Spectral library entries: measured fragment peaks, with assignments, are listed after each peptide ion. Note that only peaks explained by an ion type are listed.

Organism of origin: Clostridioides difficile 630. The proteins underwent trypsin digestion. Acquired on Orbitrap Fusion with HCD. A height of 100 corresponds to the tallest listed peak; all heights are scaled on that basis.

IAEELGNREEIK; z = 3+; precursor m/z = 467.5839
147.113	100	y1
157.134	65	a2
185.129	39	b2
260.197	65	y2
330.128	48	int(AEE)
371.232	13	y3-18
479.765	29	y8^2
599.810	22	y10-18^2
608.814	29	y10^2
644.334	75	y11^2
845.454	86	y7
941.524	21	y8-17
958.549	58	y8
1087.562	44	y9
1141.546	26	b10
Reliability: 0.99

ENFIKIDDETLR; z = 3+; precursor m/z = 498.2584
158.092	8	y1-17
175.119	53	y1
226.083	24	b2-18
233.165	33	int(FI-28)
242.187	17	int(IK)
244.093	12	b2
261.158	7	int(FI)
288.202	35	y2
357.213	17	int(KID)
373.150	29	b3-18
389.250	67	y3
472.243	18	int(KIDD)
486.261	11	y8-18^2
486.758	15	y8-17^2
495.266	62	y8^2
500.282	29	y4-18
518.294	50	y4
615.314	8	b5-17
633.320	45	y5
730.340	14	y6-18
748.346	94	y6
843.432	10	b7-17
861.431	100	y7
989.523	33	y8
Reliability: 0.99

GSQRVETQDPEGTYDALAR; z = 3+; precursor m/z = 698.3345
175.119	23	y1
185.092	8	int(DP-28)
199.108	20	int(PE-28)
213.085	6	int(DP)
227.102	18	int(PE)
244.093	9	int(QD)
284.124	14	int(PEG)
345.139	12	int(TQD)
429.220	12	b4
430.277	28	y4
500.298	6	a5
528.289	10	b5
537.760	10	y10-18^2
545.306	24	y5
546.770	34	y10^2
629.334	13	a6
657.334	37	b6
659.309	7	y12-18^2
708.373	27	y6
740.361	12	b7-18
758.382	10	b7
809.416	13	y7
848.427	14	y8-18
866.438	80	y8
868.438	15	b8-18
886.433	16	b8
977.464	17	y9-18
995.485	36	y9
1001.465	100	b9
1074.525	11	y10-18
1092.535	59	y10
Reliability: 0.99

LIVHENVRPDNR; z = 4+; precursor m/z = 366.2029
158.092	4	y1-17
175.119	22	y1
199.180	18	a2
209.140	4	int(VH-28)
237.135	17	int(VH)
239.115	10	int(HE-28)
244.095	5	int(EN)
249.098	7	int(HE-18)
267.108	14	int(HE)
272.135	23	y2-17
289.162	100	y2
363.143	6	int(HEN-18)
378.711	4	y6^2
379.523	47	y9^3
381.151	6	int(HEN)
404.194	3	y3
427.218	5	y7-17^2
435.729	18	y7^2
480.220	7	int(VHEN)
484.217	6	y4-17
491.251	4	y8-18^2
491.744	9	y8-17^2
500.253	38	y8^2
501.244	34	y4
560.271	9	y9-17^2
568.782	24	y9^2
618.319	7	y10^2
640.317	7	y5-17
853.431	5	y7-17
982.478	7	y8-17
Reliability: 0.99

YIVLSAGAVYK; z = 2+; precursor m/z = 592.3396
147.113	6	y1
185.165	12	int(IV-28)
213.159	10	int(IV)
249.160	100	a2
277.155	50	b2
287.135	9	int(SAGA)
310.175	15	y2
376.226	5	b3
409.244	11	y3
695.371	33	y7
808.454	22	y8
907.525	30	y9
Reliability: 0.99